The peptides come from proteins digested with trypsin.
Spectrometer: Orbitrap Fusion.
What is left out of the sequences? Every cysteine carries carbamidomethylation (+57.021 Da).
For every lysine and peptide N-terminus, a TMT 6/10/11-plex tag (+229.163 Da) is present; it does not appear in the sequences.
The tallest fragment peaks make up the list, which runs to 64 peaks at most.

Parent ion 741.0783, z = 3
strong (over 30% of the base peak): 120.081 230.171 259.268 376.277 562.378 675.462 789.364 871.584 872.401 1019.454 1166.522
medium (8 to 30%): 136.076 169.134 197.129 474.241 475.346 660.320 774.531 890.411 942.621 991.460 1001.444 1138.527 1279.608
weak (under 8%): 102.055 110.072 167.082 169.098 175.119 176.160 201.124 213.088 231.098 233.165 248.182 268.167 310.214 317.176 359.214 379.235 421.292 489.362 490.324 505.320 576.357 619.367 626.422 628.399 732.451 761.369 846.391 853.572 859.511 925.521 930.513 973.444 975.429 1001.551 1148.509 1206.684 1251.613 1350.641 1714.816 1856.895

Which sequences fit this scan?
1. EDWETEFLAPVLSVK [99%]

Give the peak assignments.
b(6) = 1019.454, y(6) = 871.584, b(7) = 1166.522, y(1) = 376.277, y(3) = 562.378, y(4) = 675.462, F immonium = 120.081, b(5)-H2O = 872.401, tag ion = 230.171, b(4) = 789.364, b(6)-H2O = 1001.444, int PV-CO = 169.134, b(5) = 890.411, y(2) = 475.346, b(2) = 474.241, int PV = 197.129, b(8) = 1279.608, a(6) = 991.460, b(3) = 660.320, a(7) = 1138.527, y(5) = 774.531, y(7) = 942.621, b(9) = 1350.641, E immonium = 102.055, int ET-H2O = 213.088, a(4) = 761.369, int PVL = 310.214, int LS = 201.124, int AP = 169.098, a(8) = 1251.613, b(1) = 359.214, int ET = 231.098, int APV = 268.167, y(6)-H2O = 853.572, b(7)-H2O = 1148.509

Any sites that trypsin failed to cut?
None were missed.

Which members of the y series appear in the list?
y1, y2, y3, y4, y5, y6 and y7.

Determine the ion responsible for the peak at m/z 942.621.
Identity of m/z 942.621: y(7) - the last 7 residues (APVLSVK), charge 1+.